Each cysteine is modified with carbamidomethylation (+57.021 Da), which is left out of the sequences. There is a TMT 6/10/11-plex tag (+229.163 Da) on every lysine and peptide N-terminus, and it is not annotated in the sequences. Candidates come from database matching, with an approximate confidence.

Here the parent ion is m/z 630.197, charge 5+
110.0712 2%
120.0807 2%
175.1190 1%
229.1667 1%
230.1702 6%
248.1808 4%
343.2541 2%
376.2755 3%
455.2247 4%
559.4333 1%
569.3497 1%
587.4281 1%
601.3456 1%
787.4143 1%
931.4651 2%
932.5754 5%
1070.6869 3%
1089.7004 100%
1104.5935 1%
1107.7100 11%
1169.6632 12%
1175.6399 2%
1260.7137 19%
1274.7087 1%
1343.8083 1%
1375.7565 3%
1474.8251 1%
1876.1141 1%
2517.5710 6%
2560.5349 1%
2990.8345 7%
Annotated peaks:
376.28 → y1 +K
2560.53 → y17
587.43 → b1 +K
1876.11 → b11
559.43 → a1
120.08 → imm(F)
230.17 → cleaved tag
Proposed sequence: KPGVIDKFTSDTKPIINK
Match confidence: 60%

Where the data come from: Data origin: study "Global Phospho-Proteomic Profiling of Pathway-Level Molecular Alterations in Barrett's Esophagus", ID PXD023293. Source species: Homo sapiens. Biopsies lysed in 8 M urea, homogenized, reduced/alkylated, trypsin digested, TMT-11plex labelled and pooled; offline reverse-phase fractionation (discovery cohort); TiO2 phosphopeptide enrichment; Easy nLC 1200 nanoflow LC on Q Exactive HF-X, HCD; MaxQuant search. Sample conditions: material: esophageal biopsy; multiplexed: Barrett's esophagus, paired adjacent normal and non-Barrett's control biopsies. For digestion, trypsin was used. Source instrument: Q Exactive HF-X. The software merged each recognised isotope cluster into one peak at charge 1.